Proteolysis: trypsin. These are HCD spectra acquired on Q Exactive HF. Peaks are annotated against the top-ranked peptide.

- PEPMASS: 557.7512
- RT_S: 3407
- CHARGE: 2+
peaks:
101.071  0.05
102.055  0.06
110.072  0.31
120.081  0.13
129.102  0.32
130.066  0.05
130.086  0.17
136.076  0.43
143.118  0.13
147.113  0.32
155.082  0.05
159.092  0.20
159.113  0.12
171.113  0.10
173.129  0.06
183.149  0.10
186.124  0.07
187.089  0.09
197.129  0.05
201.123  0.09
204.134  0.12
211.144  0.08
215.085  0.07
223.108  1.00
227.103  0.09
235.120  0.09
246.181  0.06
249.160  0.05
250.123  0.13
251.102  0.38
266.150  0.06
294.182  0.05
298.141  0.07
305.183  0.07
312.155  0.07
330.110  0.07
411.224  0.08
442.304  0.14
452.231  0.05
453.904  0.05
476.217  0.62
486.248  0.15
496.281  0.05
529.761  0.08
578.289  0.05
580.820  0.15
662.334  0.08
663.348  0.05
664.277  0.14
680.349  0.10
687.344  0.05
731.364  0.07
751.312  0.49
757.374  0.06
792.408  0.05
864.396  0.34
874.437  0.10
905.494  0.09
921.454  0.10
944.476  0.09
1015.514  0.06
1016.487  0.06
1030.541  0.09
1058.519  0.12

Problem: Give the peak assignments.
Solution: y1 = 147.113, y2 = 250.123, y4 = 476.217, y6 = 664.277, y7 = 751.312, y8 = 864.396, b2 = 251.102, y1-18 = 129.102, y1-17 = 130.086, a2 = 223.108, LS-28 internal = 173.129, LS internal = 201.123, PE internal = 227.103, PEC internal = 330.110, E immonium = 102.055, Y immonium = 136.076

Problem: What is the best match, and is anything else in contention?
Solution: SYLSGMPECK (high, 99%)

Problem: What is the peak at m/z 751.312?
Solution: m/z 751.312, ion y7, the last 7 residues (SGMPECK), charge 1+.

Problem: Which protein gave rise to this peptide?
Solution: AP-2 complex subunit mu (Ap2m1, P84091), residues 204 to 213.

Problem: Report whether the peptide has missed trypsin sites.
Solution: Missed sites: 0.